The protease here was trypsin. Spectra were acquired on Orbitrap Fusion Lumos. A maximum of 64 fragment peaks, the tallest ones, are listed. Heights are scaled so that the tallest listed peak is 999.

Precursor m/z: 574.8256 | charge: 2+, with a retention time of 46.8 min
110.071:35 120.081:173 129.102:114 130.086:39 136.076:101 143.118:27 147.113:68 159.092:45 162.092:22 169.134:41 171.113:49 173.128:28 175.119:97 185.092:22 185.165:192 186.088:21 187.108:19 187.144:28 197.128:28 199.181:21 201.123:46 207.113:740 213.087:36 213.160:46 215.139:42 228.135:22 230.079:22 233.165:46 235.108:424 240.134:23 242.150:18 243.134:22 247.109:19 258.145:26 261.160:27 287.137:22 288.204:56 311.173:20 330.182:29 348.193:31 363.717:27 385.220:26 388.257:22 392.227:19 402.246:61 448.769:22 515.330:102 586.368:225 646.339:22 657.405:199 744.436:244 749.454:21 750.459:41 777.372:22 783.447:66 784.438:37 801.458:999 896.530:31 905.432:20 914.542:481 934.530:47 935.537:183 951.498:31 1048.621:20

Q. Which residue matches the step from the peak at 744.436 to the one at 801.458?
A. A gap of 57.022 fits glycine (G), residue mass 57.021.

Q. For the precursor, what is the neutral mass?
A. The value is 1147.637 Da, the product of (m/z − 1.00728) and 2.

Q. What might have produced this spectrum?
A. SFLGSAALNIR
Probability: 0.99

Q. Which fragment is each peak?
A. y1 175.119 | y2 288.204 | y3 402.246 | y4 515.330 | y5 586.368 | y6 657.405 | y7 744.436 | y8 801.458 | y9 914.542 | b2 235.108 | b3 348.193 | y3-17 385.220 | y7-18(2+) 363.717 | y8-18 783.447 | y8-17 784.438 | y8-18(2+) 392.227 | y9-18 896.530 | y9-18(2+) 448.769 | b3-18 330.182 | a2 207.113 | int. LG-28 143.118 | int. LG 171.113 | int. LN 228.135 | int. FL-28 233.165 | int. LGS-18 240.134 | int. LGS 258.145 | int. FL 261.160 | int. GSAA 287.137 | immonium F 120.081